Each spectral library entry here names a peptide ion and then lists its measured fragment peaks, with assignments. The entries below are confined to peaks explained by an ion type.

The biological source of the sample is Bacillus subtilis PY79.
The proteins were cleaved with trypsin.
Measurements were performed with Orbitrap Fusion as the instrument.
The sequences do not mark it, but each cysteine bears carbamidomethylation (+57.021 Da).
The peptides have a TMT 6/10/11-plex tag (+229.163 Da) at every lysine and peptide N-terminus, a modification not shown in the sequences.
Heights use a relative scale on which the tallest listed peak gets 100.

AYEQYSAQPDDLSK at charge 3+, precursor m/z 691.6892
-----
101.0710(12) (imm. Q)
136.0754(53) (imm. Y)
159.0766(8) (int SA)
185.0925(6) (int PD-CO)
213.0875(7) (int PD)
230.1705(51) (tag ion)
233.0917(3) (int YS-H2O)
251.1034(5) (int YS)
273.2131(6) (a1)
292.1305(4) (int QY)
301.2081(24) (b1)
328.1147(26) (int PDD)
376.2765(37) (y1)
436.2780(5) (a2)
463.3091(71) (y2)
464.2717(39) (b2)
507.2779(5) (y7-H2O++)
565.3207(11) (a3)
576.3936(23) (y3)
593.3151(75) (b3)
693.3782(18) (a4)
721.3745(100) (b4)
806.4480(20) (y5)
856.4374(15) (a5)
884.4369(31) (b5)
903.5013(62) (y6)
943.4753(6) (a6)
953.4599(28) (b6-H2O)
971.4703(24) (b6)
1014.5325(8) (y7-NH3)
1024.4932(8) (b7-H2O)
-----
Match confidence: 99%

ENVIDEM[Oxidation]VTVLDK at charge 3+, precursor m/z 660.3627
-----
102.0552(33) (imm. E)
230.1707(100) (tag ion)
376.2768(96) (y1)
473.2570(11) (b2)
491.3043(36) (y2)
544.3312(18) (a3)
572.3260(46) (b3)
604.3889(43) (y3)
685.4104(30) (b4)
703.4576(21) (y4)
800.4388(33) (b5)
804.5043(19) (y5)
929.4824(35) (b6)
1076.5153(14) (b7)
1162.6241(9) (y8-NH3)
-----
Match confidence: 99%

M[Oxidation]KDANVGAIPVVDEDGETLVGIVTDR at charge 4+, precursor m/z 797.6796
-----
102.0550(2) (imm. E)
169.1336(9) (int PV-CO)
175.1190(15) (y1)
187.0713(2) (int DA)
197.1285(9) (int PV)
217.0821(3) (int TD)
230.1704(8) (tag ion)
245.0770(5) (int DE)
270.1816(3) (int LVG)
296.1972(4) (int PVV)
374.1676(3) (y3-NH3)
391.1944(5) (y3)
411.2246(8) (int PVVD)
490.2629(9) (y4)
603.3474(4) (y5)
655.2958(4) (int PVVDED)
660.3692(32) (y6)
759.4377(26) (y7)
785.4936(5) (b3-CH4SO)
872.5220(9) (y8)
970.5741(5) (b5-CH4SO)
973.5690(11) (y9)
1034.5675(8) (b5)
1069.6426(3) (b6-CH4SO)
1126.6685(19) (b7-CH4SO)
1133.6462(8) (b6)
1159.6333(7) (y11)
1190.6631(32) (b7)
1197.7035(44) (b8-CH4SO)
1233.7050(11) (a8)
1261.6996(100) (b8)
1274.6587(3) (y12)
1310.7860(32) (b9-CH4SO)
1374.7834(92) (b9)
1471.8379(4) (b10)
1570.9075(16) (b11)
1785.0022(3) (b13)
-----
Match confidence: 99%